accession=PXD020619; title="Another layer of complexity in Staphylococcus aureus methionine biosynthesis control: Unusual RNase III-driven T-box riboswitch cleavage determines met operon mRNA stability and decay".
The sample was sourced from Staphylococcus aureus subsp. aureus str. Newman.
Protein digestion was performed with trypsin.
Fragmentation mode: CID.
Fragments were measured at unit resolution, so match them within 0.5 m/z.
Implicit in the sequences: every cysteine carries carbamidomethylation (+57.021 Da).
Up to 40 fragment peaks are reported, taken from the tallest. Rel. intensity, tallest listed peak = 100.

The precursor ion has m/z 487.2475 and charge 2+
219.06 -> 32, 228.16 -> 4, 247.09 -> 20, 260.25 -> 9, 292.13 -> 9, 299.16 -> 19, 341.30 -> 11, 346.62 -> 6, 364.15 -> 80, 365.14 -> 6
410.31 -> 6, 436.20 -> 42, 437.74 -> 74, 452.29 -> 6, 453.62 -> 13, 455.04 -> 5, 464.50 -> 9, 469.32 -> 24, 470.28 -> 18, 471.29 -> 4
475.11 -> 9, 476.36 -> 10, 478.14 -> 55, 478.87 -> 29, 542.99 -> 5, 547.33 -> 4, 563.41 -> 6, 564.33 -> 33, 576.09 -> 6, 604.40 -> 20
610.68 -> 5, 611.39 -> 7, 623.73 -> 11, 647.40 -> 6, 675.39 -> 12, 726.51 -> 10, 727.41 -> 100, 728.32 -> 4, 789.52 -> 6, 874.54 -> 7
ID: VFYQHNR(+10.01)
Estimated confidence: 99%
Lower-ranked matches: nothing close
Monoisotopic mass: 972.4805 Da
Precursor error: -0.1 ppm
Bond coverage: 6 of 6
Source protein: DNA-directed RNA polymerase subunit epsilon (rpoY, Q931U1)
Location: 6-12
Species: Staphylococcus aureus
Order taken from the database: none
Explained peaks:
219.06 -> 32 a2, 228.16 -> 4 ?, 247.09 -> 20 b2, 260.25 -> 9 ?, 292.13 -> 9 ?, 299.16 -> 19 y2, 341.30 -> 11 ?, 346.62 -> 6 ?, 364.15 -> 80 y5 2+, 365.14 -> 6 ?
410.31 -> 6 b3, 436.20 -> 42 y3, 437.74 -> 74 y6 2+, 452.29 -> 6 ?, 453.62 -> 13 ?, 455.04 -> 5 ?, 464.50 -> 9 ?, 469.32 -> 24 ?, 470.28 -> 18 ?, 471.29 -> 4 ?
475.11 -> 9 ?, 476.36 -> 10 ?, 478.14 -> 55 p-H2O 2+, 478.87 -> 29 ?, 542.99 -> 5 ?, 547.33 -> 4 y4-NH3, 563.41 -> 6 ?, 564.33 -> 33 y4, 576.09 -> 6 ?, 604.40 -> 20 ?
610.68 -> 5 ?, 611.39 -> 7 ?, 623.73 -> 11 ?, 647.40 -> 6 a5, 675.39 -> 12 b5, 726.51 -> 10 ?, 727.41 -> 100 y5, 728.32 -> 4 y5 13C, 789.52 -> 6 b6, 874.54 -> 7 y6